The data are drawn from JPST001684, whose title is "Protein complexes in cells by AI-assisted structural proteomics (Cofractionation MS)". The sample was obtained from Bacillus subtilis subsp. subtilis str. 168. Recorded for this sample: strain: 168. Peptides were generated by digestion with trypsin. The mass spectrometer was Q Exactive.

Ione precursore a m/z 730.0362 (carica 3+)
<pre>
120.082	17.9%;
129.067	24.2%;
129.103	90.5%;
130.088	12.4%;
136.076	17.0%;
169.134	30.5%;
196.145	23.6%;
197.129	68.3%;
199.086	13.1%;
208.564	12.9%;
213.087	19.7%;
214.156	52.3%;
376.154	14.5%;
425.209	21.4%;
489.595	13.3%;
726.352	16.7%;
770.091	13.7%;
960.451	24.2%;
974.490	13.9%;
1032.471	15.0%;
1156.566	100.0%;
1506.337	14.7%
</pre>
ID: QISSPDYKLPVSFGPFYDK
Reliability: possible, 60%
Alternatives: none of these - possible, 40%
Ion assignments: 120.082: F immonium, 129.103: y1-H2O+, 130.088: y1-NH3+, 136.076: Y immonium, 169.134: internal-PV-CO, 197.129: internal-PV, 213.087: internal-PD, 214.156: a2+, 425.209: y3+, 726.352: y6+, 960.451: y8+, 1156.566: y10+